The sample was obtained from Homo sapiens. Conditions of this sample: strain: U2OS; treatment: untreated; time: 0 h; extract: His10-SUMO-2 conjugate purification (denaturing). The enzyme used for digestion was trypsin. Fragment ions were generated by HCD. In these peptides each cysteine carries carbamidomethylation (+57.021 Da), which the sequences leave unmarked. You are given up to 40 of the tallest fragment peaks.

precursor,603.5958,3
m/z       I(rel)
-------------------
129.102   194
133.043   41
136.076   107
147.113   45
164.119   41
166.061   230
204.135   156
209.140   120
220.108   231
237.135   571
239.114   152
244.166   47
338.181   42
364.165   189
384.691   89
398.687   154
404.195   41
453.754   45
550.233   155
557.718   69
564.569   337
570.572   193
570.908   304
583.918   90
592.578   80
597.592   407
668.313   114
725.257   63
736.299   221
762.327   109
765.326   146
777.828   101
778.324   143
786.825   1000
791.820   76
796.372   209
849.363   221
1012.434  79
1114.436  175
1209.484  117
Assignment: VHTGERPYECSECGK
Conf.: highly likely
Mods: only the fixed ones
Chemical formula: C73H113N23O27S2
Calculated mass: 1807.7618 Da
Precursor mass error: +2.1 ppm
Explained intensity: 58%
Bonds covered: 6 of 14
Observed mass: 1807.766 Da
Order not fixed by the main ion series: G4-E12
Annotation: 129.102 y1-H2O, 133.043 imm C(cam), 136.076 imm Y, 147.113 y1, 204.135 y2, 209.140 a2, 237.135 b2, 239.114 internal HT, 338.181 b3, 364.165 y3, 570.572 y14+++, 570.908 y14+++ isotope, 597.592 p-H2O+++, 736.299 y12++, 777.828 y13-H2O++, 778.324 y13-H2O++ isotope, 786.825 y13++